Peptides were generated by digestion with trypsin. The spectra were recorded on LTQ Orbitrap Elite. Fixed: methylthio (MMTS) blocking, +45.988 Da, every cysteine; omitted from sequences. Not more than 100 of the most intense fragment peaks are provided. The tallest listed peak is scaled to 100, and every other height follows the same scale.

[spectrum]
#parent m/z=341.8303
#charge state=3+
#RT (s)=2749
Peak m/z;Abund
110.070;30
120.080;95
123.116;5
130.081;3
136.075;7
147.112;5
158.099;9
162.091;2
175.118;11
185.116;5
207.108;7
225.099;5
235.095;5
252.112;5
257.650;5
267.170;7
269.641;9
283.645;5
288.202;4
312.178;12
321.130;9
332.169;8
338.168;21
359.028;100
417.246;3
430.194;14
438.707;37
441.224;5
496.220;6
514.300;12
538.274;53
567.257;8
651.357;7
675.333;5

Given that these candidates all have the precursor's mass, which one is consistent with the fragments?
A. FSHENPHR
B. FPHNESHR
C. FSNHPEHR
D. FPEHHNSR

Best fit: C
The matched b and y ions number 3 for A, 3 for B, 8 for C and 2 for D.

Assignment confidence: firm
Matched peaks: 175.118 y1, 312.178 y2, 441.224 y3, 538.274 y4, 269.641 y4^2, 675.333 y5, 338.168 y5^2, 438.707 y7^2, 430.194 y7-NH3^2, 235.095 b4-NH3^2, 110.070 immonium H, 120.080 immonium F